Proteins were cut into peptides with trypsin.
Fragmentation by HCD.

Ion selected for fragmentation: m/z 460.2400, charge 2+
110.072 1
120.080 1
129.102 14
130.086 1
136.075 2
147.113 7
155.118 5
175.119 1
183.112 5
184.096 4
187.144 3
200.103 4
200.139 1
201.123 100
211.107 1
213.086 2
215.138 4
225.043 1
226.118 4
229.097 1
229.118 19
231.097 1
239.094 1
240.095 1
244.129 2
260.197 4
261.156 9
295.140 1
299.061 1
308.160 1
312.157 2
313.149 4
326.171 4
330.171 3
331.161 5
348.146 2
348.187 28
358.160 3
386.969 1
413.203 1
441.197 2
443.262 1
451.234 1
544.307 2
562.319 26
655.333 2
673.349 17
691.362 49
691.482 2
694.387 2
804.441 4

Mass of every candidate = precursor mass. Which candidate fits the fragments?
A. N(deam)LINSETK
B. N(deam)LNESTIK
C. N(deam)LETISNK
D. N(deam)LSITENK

C, that is, N(deam)LETISNK. b and y ions matched: 4 for A, 5 for B, 8 for C and 5 for D.

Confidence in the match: near certain, 99%
Ion assignments: a2 201.12, y6 691.36, y3 348.19, y5 562.32, b2 229.12, y6-H2O 673.35, y1-H2O 129.10, y2 261.16, y1 147.11, y3-NH3 331.16, TI internal 215.14, y7 804.44, TI-CO internal 187.14, b3 358.16, y2-NH3 244.13, b4-H2O 441.20, ET-H2O internal 213.09, y5-H2O 544.31, y1-NH3 130.09, ET internal 231.10, y4-H2O 443.26, precursor-H2O²⁺ 451.23, b2-H2O 211.11